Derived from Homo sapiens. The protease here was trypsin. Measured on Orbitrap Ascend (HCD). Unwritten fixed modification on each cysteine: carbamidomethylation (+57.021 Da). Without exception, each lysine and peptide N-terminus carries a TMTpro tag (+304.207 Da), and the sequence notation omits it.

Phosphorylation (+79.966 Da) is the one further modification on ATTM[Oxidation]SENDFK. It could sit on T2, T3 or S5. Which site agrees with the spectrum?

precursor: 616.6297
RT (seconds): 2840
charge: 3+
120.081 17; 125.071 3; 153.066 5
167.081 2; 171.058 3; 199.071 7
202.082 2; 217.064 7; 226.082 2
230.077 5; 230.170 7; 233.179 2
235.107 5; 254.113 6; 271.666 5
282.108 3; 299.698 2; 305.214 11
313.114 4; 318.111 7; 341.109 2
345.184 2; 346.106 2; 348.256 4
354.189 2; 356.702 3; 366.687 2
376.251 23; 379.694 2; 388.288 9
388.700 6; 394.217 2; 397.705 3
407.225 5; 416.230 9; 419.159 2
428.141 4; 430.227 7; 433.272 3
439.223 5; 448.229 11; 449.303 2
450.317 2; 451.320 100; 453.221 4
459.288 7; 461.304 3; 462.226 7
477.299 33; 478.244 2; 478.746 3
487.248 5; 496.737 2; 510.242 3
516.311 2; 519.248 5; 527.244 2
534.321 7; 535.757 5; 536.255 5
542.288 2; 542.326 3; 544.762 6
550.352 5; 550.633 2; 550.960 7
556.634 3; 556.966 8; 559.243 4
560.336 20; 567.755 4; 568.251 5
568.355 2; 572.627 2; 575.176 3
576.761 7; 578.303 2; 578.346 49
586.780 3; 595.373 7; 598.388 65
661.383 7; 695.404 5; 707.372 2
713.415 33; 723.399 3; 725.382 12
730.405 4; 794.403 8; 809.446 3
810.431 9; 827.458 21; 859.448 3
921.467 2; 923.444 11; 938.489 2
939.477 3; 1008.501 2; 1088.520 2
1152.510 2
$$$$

Site = S5; peptide = ATTM[Oxidation]S[Phospho]ENDFK. Supporting ion data: b_3 at 578.346 and b_4 at 725.382. Fit: S5, not T3. A modification at S5 accounts for b_2 at 477.299, b_3 at 578.346 and b_4 at 725.382, whereas one at T2 does not.

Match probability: 0.99
Fragment annotation: 120.08: immonium F, 202.08: ND-CO internal, 230.08: ND internal, 299.70: y_2^2, 305.21: tag ion, 348.26: a_1, 376.25: b_1, 449.30: a_2, 451.32: y_1, 459.29: b_2-H2O, 477.30: b_2, 550.35: a_3, 560.34: b_3-H2O, 578.35: b_3, 586.78: y_7-H3PO4^2, 598.39: y_2, 661.38: b_4-CH4SO, 695.40: y_3-H2O, 707.37: b_4-H2O, 713.42: y_3, 725.38: b_4, 794.40: b_5-H3PO4, 809.45: y_4-H2O, 810.43: y_4-NH3, 827.46: y_4, 923.44: b_6-H3PO4, 938.49: y_5-H2O, 939.48: y_5-NH3, 1152.51: b_8-H3PO4